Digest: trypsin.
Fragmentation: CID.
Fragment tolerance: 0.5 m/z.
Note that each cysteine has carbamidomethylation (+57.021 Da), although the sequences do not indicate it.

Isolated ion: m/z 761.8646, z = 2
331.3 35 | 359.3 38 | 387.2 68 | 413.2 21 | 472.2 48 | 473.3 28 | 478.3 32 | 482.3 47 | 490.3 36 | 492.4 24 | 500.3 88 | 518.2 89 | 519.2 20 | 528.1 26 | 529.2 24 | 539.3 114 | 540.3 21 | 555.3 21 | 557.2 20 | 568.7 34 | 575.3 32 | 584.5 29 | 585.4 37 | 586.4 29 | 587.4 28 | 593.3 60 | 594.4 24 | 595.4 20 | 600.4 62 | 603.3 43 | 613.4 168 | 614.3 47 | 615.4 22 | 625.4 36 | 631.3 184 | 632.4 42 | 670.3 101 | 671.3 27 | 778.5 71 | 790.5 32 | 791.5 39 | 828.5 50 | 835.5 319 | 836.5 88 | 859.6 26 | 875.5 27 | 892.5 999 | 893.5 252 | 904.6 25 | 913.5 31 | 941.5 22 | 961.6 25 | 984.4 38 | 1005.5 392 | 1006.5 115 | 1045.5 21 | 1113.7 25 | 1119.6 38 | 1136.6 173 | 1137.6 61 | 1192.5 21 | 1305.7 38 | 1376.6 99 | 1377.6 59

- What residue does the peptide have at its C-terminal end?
  Lysine, symbol K.

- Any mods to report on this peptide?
  Yes, modified as follows: oxidation on M12.

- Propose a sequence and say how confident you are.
  GTDIMLGGNADM(ox)LAK (99%)

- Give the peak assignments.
  y3 331.3 | b4 387.2 | y4 478.3 | a5 490.3 | b5-18 500.3 | b5 518.2 | b5 iso1 519.2 | y5-18 575.3 | y5 593.3 | y5 iso1 594.4 | a6 603.3 | b6-18 613.4 | y12(2+) 625.4 | b6 631.3 | b6 iso1 632.4 | b7-18 670.3 | b7-18 iso1 671.3 | y7 778.5 | y8 835.5 | y8 iso1 836.5 | y9-17 875.5 | y9 892.5 | y9 iso1 893.5 | b10-17 913.5 | y10 1005.5 | y10 iso1 1006.5 | b11 1045.5 | y11-17 1119.6 | y11 1136.6 | y11 iso1 1137.6 | b12 1192.5 | b13 1305.7 | b14 1376.6 | b14 iso1 1377.6

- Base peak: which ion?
  At m/z 892.5 the ion is y9, which denotes the last 9 residues (GGNADMLAK), charge 1+.